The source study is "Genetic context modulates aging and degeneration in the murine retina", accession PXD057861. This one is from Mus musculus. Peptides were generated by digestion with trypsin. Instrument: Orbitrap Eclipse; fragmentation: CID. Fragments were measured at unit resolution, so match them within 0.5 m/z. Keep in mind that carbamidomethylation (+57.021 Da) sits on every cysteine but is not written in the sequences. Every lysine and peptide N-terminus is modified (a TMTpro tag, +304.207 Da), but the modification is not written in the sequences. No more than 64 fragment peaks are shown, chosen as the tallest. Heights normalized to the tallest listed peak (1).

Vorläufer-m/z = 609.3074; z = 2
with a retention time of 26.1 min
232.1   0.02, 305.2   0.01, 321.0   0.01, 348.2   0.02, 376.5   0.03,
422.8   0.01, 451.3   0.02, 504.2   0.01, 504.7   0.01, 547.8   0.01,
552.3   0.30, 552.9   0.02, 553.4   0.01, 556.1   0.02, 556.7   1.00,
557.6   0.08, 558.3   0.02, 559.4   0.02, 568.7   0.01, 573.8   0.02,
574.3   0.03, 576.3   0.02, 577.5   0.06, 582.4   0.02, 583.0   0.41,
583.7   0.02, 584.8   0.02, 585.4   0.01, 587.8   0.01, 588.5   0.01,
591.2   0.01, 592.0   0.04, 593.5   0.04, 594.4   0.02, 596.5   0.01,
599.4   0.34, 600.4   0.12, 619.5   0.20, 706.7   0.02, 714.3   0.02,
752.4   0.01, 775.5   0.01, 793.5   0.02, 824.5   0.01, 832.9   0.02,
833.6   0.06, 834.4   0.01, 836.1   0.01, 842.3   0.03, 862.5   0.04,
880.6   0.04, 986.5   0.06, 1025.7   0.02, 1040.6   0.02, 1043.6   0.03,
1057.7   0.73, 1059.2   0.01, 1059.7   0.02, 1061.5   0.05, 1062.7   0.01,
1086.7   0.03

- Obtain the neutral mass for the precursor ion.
  Taking the proton mass 1.00728 off the m/z and then multiplying by 2 gives 1216.600 Da.

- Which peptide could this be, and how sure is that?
  AQDSSSYR - 99%

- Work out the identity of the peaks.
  {"599.4": "y5", "619.5": "b3", "880.6": "b6", "862.5": "b6-H2O", "376.5": "b1", "1043.6": "b7", "842.3": "y7", "582.4": "y5-NH3", "793.5": "b5"}

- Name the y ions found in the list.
  y5 and y7.

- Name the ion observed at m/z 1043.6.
  Assignment for m/z 1043.6: b7, i.e. the first 7 residues (AQDSSSY), charge 1+.

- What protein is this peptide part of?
  LIM and SH3 domain protein 1 (Lasp1, Q61792), residues 146 to 153.

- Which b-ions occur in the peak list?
  b1, b3, b5, b6 and b7.